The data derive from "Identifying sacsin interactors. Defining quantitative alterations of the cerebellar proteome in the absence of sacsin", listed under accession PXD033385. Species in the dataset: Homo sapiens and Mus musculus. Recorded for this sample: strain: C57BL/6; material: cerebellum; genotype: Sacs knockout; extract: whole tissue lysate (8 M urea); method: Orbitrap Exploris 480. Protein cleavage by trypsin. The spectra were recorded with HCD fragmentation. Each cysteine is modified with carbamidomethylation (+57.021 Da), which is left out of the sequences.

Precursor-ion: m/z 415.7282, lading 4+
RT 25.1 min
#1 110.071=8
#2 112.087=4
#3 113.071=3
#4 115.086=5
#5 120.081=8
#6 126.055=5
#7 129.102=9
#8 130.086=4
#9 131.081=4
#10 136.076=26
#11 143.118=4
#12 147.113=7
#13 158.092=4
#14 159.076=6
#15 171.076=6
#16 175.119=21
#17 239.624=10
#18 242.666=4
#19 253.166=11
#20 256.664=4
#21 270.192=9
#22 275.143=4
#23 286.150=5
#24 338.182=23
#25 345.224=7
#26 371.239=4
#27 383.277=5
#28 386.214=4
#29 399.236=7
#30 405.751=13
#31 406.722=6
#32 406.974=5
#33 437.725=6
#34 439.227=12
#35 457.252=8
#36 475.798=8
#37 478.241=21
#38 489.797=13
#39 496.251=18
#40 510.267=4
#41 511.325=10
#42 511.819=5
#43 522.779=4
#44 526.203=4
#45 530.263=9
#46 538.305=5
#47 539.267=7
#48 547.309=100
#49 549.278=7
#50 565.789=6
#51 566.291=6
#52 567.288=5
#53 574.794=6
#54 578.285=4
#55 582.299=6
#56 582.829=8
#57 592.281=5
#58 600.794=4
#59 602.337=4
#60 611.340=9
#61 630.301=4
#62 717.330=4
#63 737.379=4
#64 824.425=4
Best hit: LRLEAARPADAGTYR (99%)
Precursor error: -0.9 ppm
Species: Mus musculus
Neutral mass: 1658.884 Da
Fragment annotation: {"175.119": "y1", "338.182": "y2", "439.227": "y3", "496.251": "y4", "567.288": "y5", "574.794": "y11(2+)", "270.192": "b2", "383.277": "b3", "256.664": "b4(2+)", "405.751": "b7(2+)", "489.797": "b9(2+)", "547.309": "b10(2+)", "582.829": "b11(2+)", "611.340": "b12(2+)", "158.092": "y1-NH3", "478.241": "y4-H2O", "239.624": "y4-H2O(2+)", "549.278": "y5-H2O", "275.143": "y5-H2O(2+)", "565.789": "y11-H2O(2+)", "253.166": "b2-NH3", "538.305": "b10-H2O(2+)", "602.337": "b12-H2O(2+)", "131.081": "internal GT-CO", "159.076": "internal GT", "399.236": "internal RLE", "112.087": "immonium R-NH3", "136.076": "immonium Y", "566.291": "y11-H2O(2+) 13C"}